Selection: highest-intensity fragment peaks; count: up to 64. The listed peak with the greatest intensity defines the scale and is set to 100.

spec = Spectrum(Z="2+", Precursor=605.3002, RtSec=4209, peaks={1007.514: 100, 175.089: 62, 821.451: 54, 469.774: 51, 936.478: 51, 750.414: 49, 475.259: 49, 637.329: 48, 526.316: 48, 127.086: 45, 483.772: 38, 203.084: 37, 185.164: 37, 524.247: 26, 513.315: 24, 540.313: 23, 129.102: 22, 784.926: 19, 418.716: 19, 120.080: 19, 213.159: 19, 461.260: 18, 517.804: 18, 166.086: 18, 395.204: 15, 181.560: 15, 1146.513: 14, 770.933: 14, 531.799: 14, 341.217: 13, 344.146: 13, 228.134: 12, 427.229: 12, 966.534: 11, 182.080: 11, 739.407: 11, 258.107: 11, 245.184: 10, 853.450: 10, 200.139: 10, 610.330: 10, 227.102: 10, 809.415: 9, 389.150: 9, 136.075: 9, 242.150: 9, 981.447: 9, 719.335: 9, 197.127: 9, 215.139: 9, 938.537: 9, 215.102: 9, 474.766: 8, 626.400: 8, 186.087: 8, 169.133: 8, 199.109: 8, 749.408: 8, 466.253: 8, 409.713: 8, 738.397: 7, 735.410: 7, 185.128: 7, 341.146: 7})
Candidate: AMADALLERGY, firm
Modified residues: none
Formula: C52H84N14O17S
Monoisotopic mass: 1208.5860 Da
Precursor error: -0.1 ppm
Matched intensity: 37%
Backbone bonds with an ion: 8 of 10
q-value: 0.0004
Protein match: Serine hydroxymethyltransferase, mitochondrial (SHMT2, P34897)
Protein positions: 360-370
Protein's organism: Homo sapiens
Neutral mass: 1208.586 Da
Assignments:
182.080: y1+
395.204: y3+
524.247: y4+
637.329: y5+
750.414: y6+
821.451: y7+
936.478: y8+
1007.514: y9+
203.084: b2+
389.150: b4+
175.089: a2+
258.107: internal ADA
136.075: imm. Y

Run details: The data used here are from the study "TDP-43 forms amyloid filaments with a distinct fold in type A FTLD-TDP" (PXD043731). The material is from Homo sapiens. Proteolysis: chymotrypsin. For these measurements the instrument was Orbitrap Eclipse and fragmentation was done by HCD.